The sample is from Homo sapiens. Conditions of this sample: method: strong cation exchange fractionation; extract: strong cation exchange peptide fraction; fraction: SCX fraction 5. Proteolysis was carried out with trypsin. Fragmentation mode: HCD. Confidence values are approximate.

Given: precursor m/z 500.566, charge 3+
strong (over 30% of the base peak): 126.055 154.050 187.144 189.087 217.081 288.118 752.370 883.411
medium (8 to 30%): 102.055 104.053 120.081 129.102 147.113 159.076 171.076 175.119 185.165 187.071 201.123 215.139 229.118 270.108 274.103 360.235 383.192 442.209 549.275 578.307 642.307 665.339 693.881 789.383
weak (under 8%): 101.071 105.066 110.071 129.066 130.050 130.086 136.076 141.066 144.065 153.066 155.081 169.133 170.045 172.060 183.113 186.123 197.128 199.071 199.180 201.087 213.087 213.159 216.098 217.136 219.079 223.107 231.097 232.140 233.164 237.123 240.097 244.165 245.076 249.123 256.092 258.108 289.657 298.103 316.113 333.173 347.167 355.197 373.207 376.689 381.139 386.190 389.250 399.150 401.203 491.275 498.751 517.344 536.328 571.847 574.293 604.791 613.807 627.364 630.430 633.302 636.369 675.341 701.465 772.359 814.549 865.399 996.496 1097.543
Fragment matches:
E immonium 102.055
M immonium 104.053
internal-EG-CO 159.076
y_1 175.119
internal-GK 186.123
internal-EG 187.071
internal-TI-CO 187.144
a_2 189.087
internal-TI-H2O 197.128
b_2-H2O 199.071
internal-ET-H2O 213.087
internal-TI 215.139
b_2 217.081
internal-MS 219.079
internal-ET 231.097
b_3-H2O 256.092
internal-GET-H2O 270.108
b_3 274.103
internal-GET 288.118
y_5++ 289.657
internal-EGE-H2O 298.103
internal-EGE 316.113
y_6++ 333.173
y_3 360.235
y_7++ 376.689
internal-GETI 401.203
y_8++ 442.209
y_4 491.275
y_9++ 498.751
y_10++ 549.275
y_5 578.307
y_11-H2O++ 604.791
y_12-H2O++ 633.302
y_12++ 642.307
y_6 665.339
y_7 752.370
y_8-H2O 865.399
y_8 883.411
y_9 996.496
y_10 1097.543
Proposed peptide: SEGETIMSSSMGKR (0.99)
Modified residues: none
Calculated mass: 1498.6756 Da
Species: Homo sapiens
Precursor neutral mass: 1498.676 Da
Residues the ladder does not order: S1-E2, G12-K13
Likely co-fragmented peptide: LDEAEQLALKGGKK, 3+, precursor 500.62. Ions: y_1 147.113, b_2 229.118, y_4 389.250, y_5 517.344, y_6 630.430, y_7 701.465, y_8 814.549